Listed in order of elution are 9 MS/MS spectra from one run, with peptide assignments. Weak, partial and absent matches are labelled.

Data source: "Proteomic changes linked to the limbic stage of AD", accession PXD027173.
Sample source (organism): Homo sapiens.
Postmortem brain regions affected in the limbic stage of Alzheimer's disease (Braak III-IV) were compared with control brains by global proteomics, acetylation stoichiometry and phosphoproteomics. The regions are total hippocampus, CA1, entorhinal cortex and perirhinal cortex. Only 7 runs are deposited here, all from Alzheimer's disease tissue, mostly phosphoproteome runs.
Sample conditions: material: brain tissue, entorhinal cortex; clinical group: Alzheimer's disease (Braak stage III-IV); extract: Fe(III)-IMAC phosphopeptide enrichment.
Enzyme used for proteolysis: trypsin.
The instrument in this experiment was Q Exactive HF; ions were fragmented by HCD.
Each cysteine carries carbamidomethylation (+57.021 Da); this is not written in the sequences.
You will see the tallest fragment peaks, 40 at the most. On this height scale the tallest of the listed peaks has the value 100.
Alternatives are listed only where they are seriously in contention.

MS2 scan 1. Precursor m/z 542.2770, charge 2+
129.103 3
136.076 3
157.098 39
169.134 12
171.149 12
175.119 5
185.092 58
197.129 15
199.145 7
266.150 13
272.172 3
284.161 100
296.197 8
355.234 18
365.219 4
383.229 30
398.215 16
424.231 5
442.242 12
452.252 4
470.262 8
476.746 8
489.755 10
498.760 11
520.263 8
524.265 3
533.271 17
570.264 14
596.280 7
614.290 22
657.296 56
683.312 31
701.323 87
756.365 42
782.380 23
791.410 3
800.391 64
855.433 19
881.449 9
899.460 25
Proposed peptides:
* SPVVSGDTS[Dehydrated]PR	55%
* SPVVSGDT[Dehydrated]SPR	35%
Interpreted peaks under the best match:
- a2, 157.098
- int. PV-CO, 169.134
- int. VV-CO, 171.149
- y1, 175.119
- b2, 185.092
- int. PV, 197.129
- int. VV, 199.145
- b3-H2O, 266.150
- y2, 272.172
- b3, 284.161
- int. PVV, 296.197
- a4, 355.234
- b4-H2O, 365.219
- b4, 383.229
- y4-H2O, 424.231
- y4, 442.242
- b5-H2O, 452.252
- b5, 470.262
- y10-H2O²⁺, 489.755
- y10²⁺, 498.760
- prec-H2O²⁺, 533.271
- y6-H2O, 596.280
- y6, 614.290
- y7-H2O, 683.312
- y7, 701.323
- y8-H2O, 782.380
- y8, 800.391
- y9-H2O, 881.449
- y9, 899.460

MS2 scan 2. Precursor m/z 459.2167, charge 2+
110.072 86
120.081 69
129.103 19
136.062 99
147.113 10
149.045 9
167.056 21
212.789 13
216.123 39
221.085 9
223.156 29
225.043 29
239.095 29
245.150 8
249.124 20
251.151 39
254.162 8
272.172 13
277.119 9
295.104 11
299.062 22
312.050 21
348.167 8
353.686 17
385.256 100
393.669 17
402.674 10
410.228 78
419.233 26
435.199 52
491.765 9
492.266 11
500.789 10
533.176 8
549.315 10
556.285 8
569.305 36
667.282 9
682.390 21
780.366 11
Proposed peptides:
* HLDS[Phospho]PRL	98%
Interpreted peaks:
- imm(H), 110.072
- a2, 223.156
- b2, 251.151
- int. PR, 254.162
- b3-H2O, 348.167
- y3, 385.256
- b6²⁺, 393.669
- prec-H3PO4²⁺, 410.228
- b4-H3PO4, 435.199
- b4, 533.176
- y5-H3PO4, 569.305
- y5, 667.282
- y6-H3PO4, 682.390
- y6, 780.366

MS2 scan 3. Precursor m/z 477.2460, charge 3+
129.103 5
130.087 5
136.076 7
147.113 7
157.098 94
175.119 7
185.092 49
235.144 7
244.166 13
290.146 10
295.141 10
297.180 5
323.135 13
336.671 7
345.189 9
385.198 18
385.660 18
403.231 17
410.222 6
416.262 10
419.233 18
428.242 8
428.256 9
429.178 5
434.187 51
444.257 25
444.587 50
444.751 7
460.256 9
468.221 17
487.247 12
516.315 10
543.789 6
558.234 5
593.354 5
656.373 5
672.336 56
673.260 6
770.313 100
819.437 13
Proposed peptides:
* RTSVPS[Phospho]PEHLVK	85%
Interpreted peaks:
- y1-H2O, 129.103
- y1-NH3, 130.087
- y1, 147.113
- b3, 345.189
- a4, 416.262
- b4, 444.257
- prec-H3PO4³⁺, 444.587
- y8-H3PO4²⁺, 444.751
- b9-H3PO4²⁺, 487.247
- b10-H3PO4²⁺, 543.789

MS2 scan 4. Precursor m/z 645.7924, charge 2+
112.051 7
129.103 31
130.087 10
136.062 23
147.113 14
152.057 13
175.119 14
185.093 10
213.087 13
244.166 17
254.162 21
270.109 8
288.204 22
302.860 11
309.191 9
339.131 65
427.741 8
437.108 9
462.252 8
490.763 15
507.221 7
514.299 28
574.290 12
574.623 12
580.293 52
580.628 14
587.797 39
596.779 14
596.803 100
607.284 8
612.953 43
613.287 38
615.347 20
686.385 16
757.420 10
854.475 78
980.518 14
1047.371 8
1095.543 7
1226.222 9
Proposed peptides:
* PDGS[Phospho]PAATPEIR	99%
Interpreted peaks:
- y1, 175.119
- a2, 185.093
- b2, 213.087
- b3, 270.109
- y2, 288.204
- b4-H3PO4, 339.131
- y8²⁺, 427.741
- b4, 437.108
- y9-H3PO4²⁺, 462.252
- y10-H3PO4²⁺, 490.763
- b6-H3PO4, 507.221
- y4, 514.299
- prec-H3PO4²⁺, 596.803
- y5, 615.347
- y6, 686.385
- y7, 757.420
- y8, 854.475
- y10-H3PO4, 980.518
- y11-H3PO4, 1095.543

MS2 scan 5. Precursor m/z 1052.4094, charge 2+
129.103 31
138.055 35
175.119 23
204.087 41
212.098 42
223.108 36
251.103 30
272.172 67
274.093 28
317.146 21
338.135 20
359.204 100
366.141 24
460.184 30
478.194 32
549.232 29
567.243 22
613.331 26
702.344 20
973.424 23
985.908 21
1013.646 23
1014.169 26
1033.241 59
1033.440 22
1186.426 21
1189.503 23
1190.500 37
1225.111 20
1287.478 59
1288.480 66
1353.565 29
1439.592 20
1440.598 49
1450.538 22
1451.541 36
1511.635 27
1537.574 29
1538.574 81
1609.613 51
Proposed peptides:
* SYSSAASYTDS[Phospho]SDDEVSPR	50%
* SYSSAASYTDSS[Phospho]DDEVSPR	45%
Interpreted peaks under the best match:
- y1, 175.119
- a2, 223.108
- b2, 251.103
- y2, 272.172
- int. SSAA, 317.146
- b3, 338.135
- y3, 359.204
- b5-H2O, 478.194
- b6-H2O, 549.232
- b6, 567.243
- y6, 702.344
- y9-H3PO4, 973.424
- y10, 1186.426
- y11-H3PO4, 1189.503
- y11, 1287.478
- y11 iso1, 1288.480
- y13-H3PO4, 1439.592
- y12, 1450.538
- y12 iso1, 1451.541
- y13, 1537.574

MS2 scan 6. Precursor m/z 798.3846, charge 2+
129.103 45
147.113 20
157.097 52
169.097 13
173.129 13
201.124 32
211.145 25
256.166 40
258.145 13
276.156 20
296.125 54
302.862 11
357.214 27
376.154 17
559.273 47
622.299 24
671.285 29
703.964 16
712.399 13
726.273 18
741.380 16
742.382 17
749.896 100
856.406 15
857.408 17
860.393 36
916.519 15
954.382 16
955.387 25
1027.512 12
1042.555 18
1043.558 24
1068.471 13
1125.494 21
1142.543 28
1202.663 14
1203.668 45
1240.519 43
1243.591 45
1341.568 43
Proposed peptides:
* S[Phospho]PESSLIQDEIAVK	60%
Interpreted peaks:
- y1-H2O, 129.103
- y1, 147.113
- b3-H3PO4, 296.125
- b10-H3PO4, 1068.471
- y11, 1202.663

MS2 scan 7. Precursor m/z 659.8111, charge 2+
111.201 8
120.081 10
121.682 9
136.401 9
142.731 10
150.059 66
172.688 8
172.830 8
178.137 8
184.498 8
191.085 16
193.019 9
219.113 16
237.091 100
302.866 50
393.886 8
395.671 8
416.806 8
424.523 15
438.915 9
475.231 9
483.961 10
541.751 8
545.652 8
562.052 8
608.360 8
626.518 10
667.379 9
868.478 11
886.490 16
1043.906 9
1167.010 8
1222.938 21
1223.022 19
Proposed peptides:
* FALGLSGGS[Phospho]LVSM	35%
* FALGLS[Phospho]GGSLVSM	30%
Interpreted peaks under the best match:
- imm(F), 120.081
- y1, 150.059
- b2, 219.113
- y2, 237.091

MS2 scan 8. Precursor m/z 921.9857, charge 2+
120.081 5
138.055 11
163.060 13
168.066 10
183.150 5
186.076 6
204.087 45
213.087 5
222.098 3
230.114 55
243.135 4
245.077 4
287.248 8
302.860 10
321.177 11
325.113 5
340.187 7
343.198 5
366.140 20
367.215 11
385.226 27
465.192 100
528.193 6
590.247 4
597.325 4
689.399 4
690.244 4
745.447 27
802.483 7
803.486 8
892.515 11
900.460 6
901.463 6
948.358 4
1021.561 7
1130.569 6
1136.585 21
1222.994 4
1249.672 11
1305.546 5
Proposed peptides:
* LT[Phospho]AARLGRAQHQINGR isolated at M+1	15%
* ETSLLAVPGALS[Phospho]PLAIPN	10%
Interpreted peaks under the best match:
- b3, 366.140
- b8-H2O, 901.463
- y10, 1136.585
- y11, 1249.672

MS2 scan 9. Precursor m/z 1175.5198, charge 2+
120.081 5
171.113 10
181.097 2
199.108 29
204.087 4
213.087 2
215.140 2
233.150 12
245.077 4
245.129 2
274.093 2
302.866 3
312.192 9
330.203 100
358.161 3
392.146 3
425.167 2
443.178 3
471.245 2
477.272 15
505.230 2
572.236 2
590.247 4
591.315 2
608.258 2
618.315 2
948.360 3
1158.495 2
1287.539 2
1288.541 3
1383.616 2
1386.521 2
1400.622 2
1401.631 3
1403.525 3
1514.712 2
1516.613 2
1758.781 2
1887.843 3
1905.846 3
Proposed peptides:
* ETETFSDSS[Phospho]PIEIIDEFPTL	65%
* ETETFSDS[Phospho]SPIEIIDEFPTL	15%
* ETETFS[Phospho]DSSPIEIIDEFPTL	5%
Interpreted peaks under the best match:
- imm(F), 120.081
- int. PT-CO, 171.113
- int. PT-H2O, 181.097
- int. PT, 199.108
- b2-H2O, 213.087
- y2-H2O, 215.140
- y2, 233.150
- int. DE, 245.077
- int. FP, 245.129
- y3-H2O, 312.192
- y3, 330.203
- int. IDE, 358.161
- int. DEF, 392.146
- b4-H2O, 443.178
- int. EIID, 471.245
- y4, 477.272
- int. IDEF, 505.230
- b5-H2O, 590.247
- b5, 608.258
- b12, 1403.525
- b13, 1516.613